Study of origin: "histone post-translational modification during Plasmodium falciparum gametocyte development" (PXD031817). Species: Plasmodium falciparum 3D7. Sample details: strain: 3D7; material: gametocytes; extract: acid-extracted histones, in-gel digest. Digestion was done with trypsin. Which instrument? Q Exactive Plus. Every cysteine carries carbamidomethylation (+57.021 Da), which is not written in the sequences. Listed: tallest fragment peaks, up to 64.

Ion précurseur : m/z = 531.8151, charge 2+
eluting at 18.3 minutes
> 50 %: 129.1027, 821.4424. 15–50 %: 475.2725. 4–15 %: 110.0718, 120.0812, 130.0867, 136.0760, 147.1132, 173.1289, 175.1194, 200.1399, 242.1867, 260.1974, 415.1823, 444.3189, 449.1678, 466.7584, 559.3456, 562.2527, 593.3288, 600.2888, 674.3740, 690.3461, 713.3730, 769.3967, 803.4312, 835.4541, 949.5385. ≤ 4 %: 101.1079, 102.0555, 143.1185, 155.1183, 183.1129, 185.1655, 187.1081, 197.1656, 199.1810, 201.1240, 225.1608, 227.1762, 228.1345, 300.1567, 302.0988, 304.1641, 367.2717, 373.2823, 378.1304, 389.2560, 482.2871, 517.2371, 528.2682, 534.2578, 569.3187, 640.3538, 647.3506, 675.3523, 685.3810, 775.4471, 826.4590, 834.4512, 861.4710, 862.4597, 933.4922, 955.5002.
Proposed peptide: IKFDDALIK, 99%
Molecular formula: C50H83N11O14
Calculated mass: 1061.6121 Da
Mass error: +3.3 ppm
Share of listed intensity explained: 70%
Cleavages seen: 8 of 8
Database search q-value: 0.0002
Residues whose order the peaks leave open: none
Explained peaks: 147.1132: y1; 260.1974: y2; 373.2823: y3; 444.3189: y4; 559.3456: y5; 674.3740: y6; 821.4424: y7; 949.5385: y8; 475.2725: y8²⁺; 242.1867: b2; 389.2560: b3; 690.3461: b6; 803.4312: b7; 129.1027: y1-H2O; 130.0867: y1-NH3; 466.7584: y8-NH3²⁺; 225.1608: b2-NH3; 199.1810: int. LI-CO; 227.1762: int. LI; 300.1567: int. DAL; 302.0988: int. DDA; 378.1304: int. FDD; 415.1823: int. DDAL; 449.1678: int. FDDA; 101.1079: K immonium; 120.0812: F immonium
Likely interfering peptide: RWEQLLEASAVHR (3+, m/z 532.29): 175.1194: y1; 482.2871: y4; 569.3187: y5; 600.2888: b4; 640.3538: y6; 713.3730: b5; 769.3967: y7; 826.4590: b6; 955.5002: b7